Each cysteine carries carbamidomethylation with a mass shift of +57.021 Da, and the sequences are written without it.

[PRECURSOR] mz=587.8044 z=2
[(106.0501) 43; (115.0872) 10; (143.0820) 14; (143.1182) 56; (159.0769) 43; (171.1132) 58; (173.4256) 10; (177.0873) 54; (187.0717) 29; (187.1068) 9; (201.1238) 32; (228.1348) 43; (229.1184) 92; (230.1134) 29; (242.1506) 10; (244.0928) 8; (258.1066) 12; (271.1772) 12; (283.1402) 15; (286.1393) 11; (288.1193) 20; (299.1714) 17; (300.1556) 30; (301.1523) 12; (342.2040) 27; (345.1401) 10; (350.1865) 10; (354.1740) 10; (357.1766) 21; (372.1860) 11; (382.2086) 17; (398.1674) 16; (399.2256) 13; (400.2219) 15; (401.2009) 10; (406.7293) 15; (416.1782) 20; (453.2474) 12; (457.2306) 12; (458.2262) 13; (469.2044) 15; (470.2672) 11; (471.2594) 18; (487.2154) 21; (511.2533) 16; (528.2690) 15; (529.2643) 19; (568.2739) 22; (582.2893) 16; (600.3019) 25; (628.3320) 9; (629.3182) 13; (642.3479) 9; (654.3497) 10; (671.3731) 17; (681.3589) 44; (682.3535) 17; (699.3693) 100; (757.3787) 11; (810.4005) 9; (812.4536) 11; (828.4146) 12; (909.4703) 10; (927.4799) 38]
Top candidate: VAGATADILDAAS
Est. probability: 0.99
Other contenders: nothing close
Molecular formula: C49H83N13O20 | Intensity explained: 71% | Order taken from the database: V1-A2, D7-I8
Labelled peaks: 106.0501 is y1; 177.0873 is y2; 171.1132 is b2; 228.1348 is b3; 299.1714 is b4; 400.2219 is b5; 471.2594 is b6; 699.3693 is b8; 812.4536 is b9; 927.4799 is b10; 159.0769 is y2-18; 230.1134 is y3-18; 345.1401 is y4-18; 458.2262 is y5-18; 757.3787 is y8-18; 382.2086 is b5-18; 453.2474 is b6-18; 568.2739 is b7-18; 681.3589 is b8-18; 909.4703 is b10-18; 143.1182 is a2; 271.1772 is a4; 671.3731 is a8; 115.0872 is int(AA-28); 143.0820 is int(AA); 187.0717 is int(AD); 201.1238 is int(DI-28); 229.1184 is int(DI); 258.1066 is int(DAA); 288.1193 is int(TAD); 300.1556 is int(ADI); 301.1523 is int(AGAT); 342.2040 is int(DIL); 401.2009 is int(TADI); 457.2306 is int(DILD)

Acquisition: The sample was sourced from Arabidopsis thaliana. Recorded for this sample: strain: T87 cell line; material: cultured cells; genotype: stably expressing 3xFLAG-10xHis-NRPE1 and GFP; extract: anti-FLAG affinity purified Pol V complex; medium: JPL3 medium. Digestion of the proteins employed trypsin. Data were collected with HCD fragmentation on Q Exactive.